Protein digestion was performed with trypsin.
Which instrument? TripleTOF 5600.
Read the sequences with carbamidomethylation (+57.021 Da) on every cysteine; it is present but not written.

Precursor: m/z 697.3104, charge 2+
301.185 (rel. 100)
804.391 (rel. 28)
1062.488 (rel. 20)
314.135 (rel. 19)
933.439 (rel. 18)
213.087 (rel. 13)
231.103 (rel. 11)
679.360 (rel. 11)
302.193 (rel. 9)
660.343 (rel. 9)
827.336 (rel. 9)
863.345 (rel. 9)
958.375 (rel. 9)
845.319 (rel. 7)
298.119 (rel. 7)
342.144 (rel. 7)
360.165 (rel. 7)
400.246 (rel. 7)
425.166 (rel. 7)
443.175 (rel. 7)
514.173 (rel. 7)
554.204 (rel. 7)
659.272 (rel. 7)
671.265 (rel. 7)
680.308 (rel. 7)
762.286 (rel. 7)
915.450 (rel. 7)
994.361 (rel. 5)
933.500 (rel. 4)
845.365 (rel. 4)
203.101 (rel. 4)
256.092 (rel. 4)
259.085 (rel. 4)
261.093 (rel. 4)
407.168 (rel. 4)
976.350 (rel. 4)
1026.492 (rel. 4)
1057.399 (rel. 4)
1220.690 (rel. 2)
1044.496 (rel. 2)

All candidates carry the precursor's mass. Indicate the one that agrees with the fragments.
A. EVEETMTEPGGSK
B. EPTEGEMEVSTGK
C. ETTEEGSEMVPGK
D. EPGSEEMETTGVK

C fits best. Matching the b and y ions to the spectrum gives 0 for A, 0 for B, 6 for C and 0 for D.

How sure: very high
Annotation:
* 301.185 = y3
* 804.391 = y8
* 1062.488 = y10
* 314.135 = b3-H2O
* 933.439 = y9
* 213.087 = b2-H2O
* 660.343 = y6
* 845.319 = b8-H2O
* 443.175 = b4-H2O
* 994.361 = b9
* 203.101 = a2
* 261.093 = int(EM)
* 976.350 = b9-H2O